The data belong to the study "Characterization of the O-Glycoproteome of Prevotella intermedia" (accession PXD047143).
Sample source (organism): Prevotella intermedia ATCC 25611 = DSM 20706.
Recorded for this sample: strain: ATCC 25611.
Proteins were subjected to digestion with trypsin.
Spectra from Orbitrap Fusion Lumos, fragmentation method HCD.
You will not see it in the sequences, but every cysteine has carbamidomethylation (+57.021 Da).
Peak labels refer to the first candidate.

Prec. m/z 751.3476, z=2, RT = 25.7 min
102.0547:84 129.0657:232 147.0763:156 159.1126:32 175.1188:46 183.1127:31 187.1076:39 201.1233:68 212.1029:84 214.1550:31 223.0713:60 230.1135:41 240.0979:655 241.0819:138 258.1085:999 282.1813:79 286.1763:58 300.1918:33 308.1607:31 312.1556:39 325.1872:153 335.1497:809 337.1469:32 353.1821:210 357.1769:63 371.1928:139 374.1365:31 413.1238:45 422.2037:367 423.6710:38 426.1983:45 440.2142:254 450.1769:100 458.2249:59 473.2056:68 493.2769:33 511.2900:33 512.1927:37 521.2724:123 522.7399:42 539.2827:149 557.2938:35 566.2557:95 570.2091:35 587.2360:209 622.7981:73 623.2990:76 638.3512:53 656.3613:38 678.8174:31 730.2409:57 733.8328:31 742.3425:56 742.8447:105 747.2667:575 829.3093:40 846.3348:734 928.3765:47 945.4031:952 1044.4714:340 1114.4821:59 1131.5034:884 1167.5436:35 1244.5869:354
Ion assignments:
175.12,y1 +R
335.15,y2 +C
450.18,y3 +D
587.24,y4 +H
747.27,y5 +C
846.33,y6 +V
423.67,y6²⁺
945.40,y7 +V
473.21,y7²⁺
1044.47,y8 +V
522.74,y8²⁺
1131.50,y9 +S
566.26,y9²⁺
1244.59,y10 +I
622.80,y10²⁺
258.11,b2 +EQ
371.19,b3 +I
458.22,b4 +S
557.29,b5 +V
656.36,b6 +V
1167.54,b10
570.21,y4-NH3
730.24,y5-NH3
829.31,y6-NH3
928.38,y7-NH3
1114.48,y9-NH3
240.10,b2-H2O
241.08,b2-NH3
353.18,b3-H2O
440.21,b4-H2O
539.28,b5-H2O
638.35,b6-H2O
102.05,a1
230.11,a2
742.34,p-H2O²⁺
159.11,internal SV-CO
183.11,internal IS-H2O
187.11,internal SV
201.12,internal IS
282.18,internal ISV-H2O
286.18,internal SVV
300.19,internal ISV
413.12,internal CHD
512.19,internal VCHD
623.30,y10²⁺ 13C
Putative peptide: EQISVVVCHDCR (confidence 99%)
Mods: only the fixed ones | Chemical formula: C60H100N20O21S2 | Theoretical neutral mass: 1500.6813 Da | Error: -0.5 ppm | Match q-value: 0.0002 | Observed mass: 1500.681 Da | Order not shown by the fragments: E1-Q2